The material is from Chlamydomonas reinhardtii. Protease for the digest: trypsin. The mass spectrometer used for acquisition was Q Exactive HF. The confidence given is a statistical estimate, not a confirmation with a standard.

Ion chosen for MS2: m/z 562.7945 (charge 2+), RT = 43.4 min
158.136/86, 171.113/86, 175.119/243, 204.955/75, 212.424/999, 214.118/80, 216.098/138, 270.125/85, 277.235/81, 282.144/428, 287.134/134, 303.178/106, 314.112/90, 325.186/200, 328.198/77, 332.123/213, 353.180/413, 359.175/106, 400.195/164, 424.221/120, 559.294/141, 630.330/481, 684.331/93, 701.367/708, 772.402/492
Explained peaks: y1 (175.119), y2 (303.178), y4 (559.294), y5 (630.330), y6 (701.367), y7 (772.402), b3 (282.144), b4 (353.180), b5 (424.221), a4 (325.186), VA internal (171.113), AAA internal (214.118)
Best candidate: [Gln->pyro-Glu]-QVAAAAAQQQR (0.99)
Modified residues: cyclisation to pyroglutamate on the N-terminus
Elemental formula: C46H77N17O16
Precursor error: +0.9 ppm
Protein: Protein kinase domain-containing protein (CHLRE_12g530000v5, A0A2K3D4S2)
Species: Chlamydomonas reinhardtii
Measured neutral mass: 1123.574 Da
Stretches of unproven order: Q1-A3